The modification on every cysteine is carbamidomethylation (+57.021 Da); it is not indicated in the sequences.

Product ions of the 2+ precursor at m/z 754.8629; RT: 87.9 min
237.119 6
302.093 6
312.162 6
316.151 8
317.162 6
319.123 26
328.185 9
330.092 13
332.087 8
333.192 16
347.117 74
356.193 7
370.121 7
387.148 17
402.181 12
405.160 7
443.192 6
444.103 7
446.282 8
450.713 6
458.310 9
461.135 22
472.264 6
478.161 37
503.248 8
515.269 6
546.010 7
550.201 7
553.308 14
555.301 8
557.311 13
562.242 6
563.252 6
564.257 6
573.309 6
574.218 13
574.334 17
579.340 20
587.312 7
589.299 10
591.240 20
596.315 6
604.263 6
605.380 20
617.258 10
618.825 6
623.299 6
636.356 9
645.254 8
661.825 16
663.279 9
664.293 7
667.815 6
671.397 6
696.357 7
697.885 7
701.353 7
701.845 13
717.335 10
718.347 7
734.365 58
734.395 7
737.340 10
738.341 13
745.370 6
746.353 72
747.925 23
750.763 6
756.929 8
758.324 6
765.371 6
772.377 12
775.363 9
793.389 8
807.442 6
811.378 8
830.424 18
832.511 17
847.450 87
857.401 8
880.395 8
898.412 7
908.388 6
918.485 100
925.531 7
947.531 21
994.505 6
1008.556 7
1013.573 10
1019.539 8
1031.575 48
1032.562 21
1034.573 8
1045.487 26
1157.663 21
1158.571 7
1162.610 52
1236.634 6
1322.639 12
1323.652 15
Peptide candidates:
  WCMLALCQLWK | 99%
Chemical formula: C69H105N17O15S3
Theoretical neutral mass: 1507.7138 Da
Mass error: -1.7 ppm
Explained intensity: 50%
Observed mass: 1507.711 Da
Residues the ladder does not order: Q8-L9, W10-K11
Explained peaks:
  319.123 a2
  333.192 y2
  347.117 b2
  402.181 internal-LCQ
  405.160 internal-CML
  478.161 b3
  515.269 internal-LCQL
  557.311 y4-NH3
  574.334 y4
  591.240 b4
  661.825 y10²⁺
  717.335 y5-NH3
  734.365 y5
  746.353 precursor-NH3²⁺
  775.363 b6
  830.424 y6-NH3
  847.450 y6
  918.485 y7
  1031.575 y8
  1162.610 y9
  1322.639 y10
  1323.652 y10+i

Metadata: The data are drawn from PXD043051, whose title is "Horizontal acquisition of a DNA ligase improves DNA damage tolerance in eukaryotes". The specimen is from Adineta vaga. Conditions of this sample: material: whole animal soluble protein extract. For digestion, trypsin was used. Data were collected on timsTOF Pro.